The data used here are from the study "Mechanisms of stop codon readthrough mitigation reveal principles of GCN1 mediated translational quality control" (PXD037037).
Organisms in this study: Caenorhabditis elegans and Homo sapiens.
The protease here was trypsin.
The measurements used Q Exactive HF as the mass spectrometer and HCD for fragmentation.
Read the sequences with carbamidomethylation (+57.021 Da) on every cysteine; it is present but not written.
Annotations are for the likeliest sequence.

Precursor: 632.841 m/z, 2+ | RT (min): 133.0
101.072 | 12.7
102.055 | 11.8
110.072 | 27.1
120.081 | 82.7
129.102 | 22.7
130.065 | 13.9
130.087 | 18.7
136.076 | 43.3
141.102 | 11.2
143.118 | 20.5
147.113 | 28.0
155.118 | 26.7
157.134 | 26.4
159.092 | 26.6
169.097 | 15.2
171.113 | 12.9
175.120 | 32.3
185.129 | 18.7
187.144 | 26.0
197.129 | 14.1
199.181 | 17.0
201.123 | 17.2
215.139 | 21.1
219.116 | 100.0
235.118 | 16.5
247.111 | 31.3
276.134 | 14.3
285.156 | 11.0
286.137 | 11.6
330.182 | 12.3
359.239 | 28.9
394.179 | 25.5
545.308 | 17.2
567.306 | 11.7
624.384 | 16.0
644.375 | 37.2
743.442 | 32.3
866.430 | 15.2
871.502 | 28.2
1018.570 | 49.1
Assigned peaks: 101.072 -> immonium Q; 120.081 -> immonium F; 143.118 -> internal VA-CO; 157.134 -> internal AL-CO; 171.113 -> internal VA; 175.120 -> y1; 185.129 -> internal AL; 219.116 -> a2; 247.111 -> b2; 276.134 -> internal FQ; 330.182 -> b3-CH4SO; 359.239 -> y3; 394.179 -> b3; 545.308 -> y5; 644.375 -> y6; 743.442 -> y7; 871.502 -> y8; 1018.570 -> y9
Matches: {"M[Oxidation]VFQVVADALR": "99%"}
Elemental formula: C56H93N15O16S
Bond coverage: 7 of 10
From protein: Disease resistance R13L4/SHOC-2-like LRR domain-containing protein (CELE_F56A8.3, Q95ZS5)
Position in protein: 400-410
Order not shown by the fragments: M1-V2, A7-D8, A9-L10